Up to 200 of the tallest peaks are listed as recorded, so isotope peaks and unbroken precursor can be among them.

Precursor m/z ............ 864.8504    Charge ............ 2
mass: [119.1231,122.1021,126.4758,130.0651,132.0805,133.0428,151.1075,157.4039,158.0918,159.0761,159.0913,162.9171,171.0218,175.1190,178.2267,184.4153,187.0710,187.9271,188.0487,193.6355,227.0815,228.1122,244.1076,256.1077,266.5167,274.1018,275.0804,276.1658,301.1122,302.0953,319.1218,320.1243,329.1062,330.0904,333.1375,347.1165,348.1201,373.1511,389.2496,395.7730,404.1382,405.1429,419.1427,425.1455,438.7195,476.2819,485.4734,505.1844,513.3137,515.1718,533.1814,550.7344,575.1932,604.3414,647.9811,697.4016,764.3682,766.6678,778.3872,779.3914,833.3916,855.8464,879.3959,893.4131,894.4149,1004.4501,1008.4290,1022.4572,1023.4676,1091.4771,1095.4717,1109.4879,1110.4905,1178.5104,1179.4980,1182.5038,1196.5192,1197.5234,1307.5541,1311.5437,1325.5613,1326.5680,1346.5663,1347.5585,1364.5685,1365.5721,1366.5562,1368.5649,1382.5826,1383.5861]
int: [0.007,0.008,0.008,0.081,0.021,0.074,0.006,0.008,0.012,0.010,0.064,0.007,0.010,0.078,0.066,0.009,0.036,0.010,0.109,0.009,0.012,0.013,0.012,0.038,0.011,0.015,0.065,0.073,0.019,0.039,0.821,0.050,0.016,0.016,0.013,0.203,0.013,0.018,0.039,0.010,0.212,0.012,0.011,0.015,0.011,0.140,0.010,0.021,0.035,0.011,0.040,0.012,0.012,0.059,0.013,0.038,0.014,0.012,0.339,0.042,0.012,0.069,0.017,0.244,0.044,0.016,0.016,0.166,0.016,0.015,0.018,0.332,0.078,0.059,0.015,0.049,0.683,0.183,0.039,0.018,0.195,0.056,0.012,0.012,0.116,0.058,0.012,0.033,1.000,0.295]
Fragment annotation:
175.1190 y1 +R
276.1658 y2 +T
389.2496 y3 +L
476.2819 y4 +S
604.3414 y5 +Q
778.3872 y6 +C(pam)
893.4131 y7 +D
1022.4572 y8 +E
1109.4879 y9 +S
1196.5192 y10 +S
1325.5613 y11 +E
1382.5826 y12 +G
347.1165 b2 +C(cam)W
404.1382 b3 +G
533.1814 b4 +E
158.0918 y1-NH3
1004.4501 y8-H2O
1091.4771 y9-H2O
1178.5104 y10-H2O
1179.4980 y10-NH3
1307.5541 y11-H2O
1364.5685 y12-H2O
329.1062 b2-H2O
515.1718 b4-H2O
133.0428 a1
319.1218 a2
505.1844 a4
855.8464 precursor-H2O(2+)
159.0761 int GE-CO
187.0710 int GE
244.1076 int WG
274.1018 int GES
373.1511 int WGE
419.1427 int SSED
159.0913 Imm-W
320.1243 a2+i
348.1201 b2+i
405.1429 b3+i
779.3914 y6+i
894.4149 y7+i
1023.4676 y8+i
1110.4905 y9+i
1197.5234 y10+i
1326.5680 y11+i
1365.5721 y12-H2O+i
1383.5861 y12+i
Ranking:
  C(cam)WGESSEDC(pam)QSLTR, probability 90%
Modified residues: carbamidomethylation on C1 and propionamide on C9 | Chemical formula: C68H105N21O28S2 | Calculated monoisotopic mass: 1727.6879 Da | Matched intensity: 86% | Bond coverage: 12 of 13 | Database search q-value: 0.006 | From protein: Receptor tyrosine-protein kinase erbB-2 (ERBB2, P04626) | Species: Homo sapiens | Neutral mass: 1727.686 Da

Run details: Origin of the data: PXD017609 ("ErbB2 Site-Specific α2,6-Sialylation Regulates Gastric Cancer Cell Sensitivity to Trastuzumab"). Species of origin: Homo sapiens. Sample details: material: ErbB2 immunoprecipitate, gel band. The digest was prepared with trypsin. Spectra were acquired by HCD fragmentation; the instrument was Orbitrap Fusion.